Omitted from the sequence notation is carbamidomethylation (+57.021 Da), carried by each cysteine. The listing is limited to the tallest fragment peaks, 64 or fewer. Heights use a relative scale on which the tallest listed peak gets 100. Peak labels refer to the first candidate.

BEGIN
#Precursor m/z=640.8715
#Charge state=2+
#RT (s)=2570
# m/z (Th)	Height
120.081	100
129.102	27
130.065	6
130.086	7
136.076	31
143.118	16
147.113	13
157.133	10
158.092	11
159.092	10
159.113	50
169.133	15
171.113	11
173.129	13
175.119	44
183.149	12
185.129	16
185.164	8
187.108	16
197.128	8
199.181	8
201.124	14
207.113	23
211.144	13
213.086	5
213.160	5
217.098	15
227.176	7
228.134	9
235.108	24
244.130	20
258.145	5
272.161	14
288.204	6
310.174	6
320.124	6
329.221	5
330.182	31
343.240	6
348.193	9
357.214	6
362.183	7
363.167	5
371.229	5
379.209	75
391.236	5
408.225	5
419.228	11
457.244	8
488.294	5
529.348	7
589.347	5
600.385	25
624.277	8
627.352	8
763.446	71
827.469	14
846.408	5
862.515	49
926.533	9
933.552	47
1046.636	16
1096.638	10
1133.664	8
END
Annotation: 175.119 [y1 +R] | 288.204 [y2 +I] | 529.348 [y4 +QL] | 600.385 [y5 +A] | 763.446 [y6 +Y] | 862.515 [y7 +V] | 933.552 [y8 +A] | 1046.636 [y9 +L] | 1133.664 [y10 +S] | 235.108 [b2 +FS] | 348.193 [b3 +L] | 419.228 [b4 +A] | 158.092 [y1-NH3] | 217.098 [b2-H2O] | 330.182 [b3-H2O] | 207.113 [a2] | 391.236 [a4] | 143.118 [AV-CO internal] | 157.133 [LA-CO internal] | 171.113 [AV internal] | 173.129 [SL-CO internal] | 185.129 [LA internal] | 199.181 [LI-CO internal] | 201.124 [SL internal] | 227.176 [LI internal] | 272.161 [SLA internal] | 363.167 [YAQ internal] | 371.229 [SLAV internal] | 120.081 [F immonium] | 136.076 [Y immonium]
Match: FSLAVYAQLIR
How sure: near certain
Could also be: n/a
Modified residues: none | Formula: C61H97N15O15 | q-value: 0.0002 | Neutral mass: 1279.728 Da | Residues the ladder does not order: Q8-L9

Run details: Proteins were subjected to digestion with trypsin. How were the spectra acquired? On Q Exactive HF, using HCD.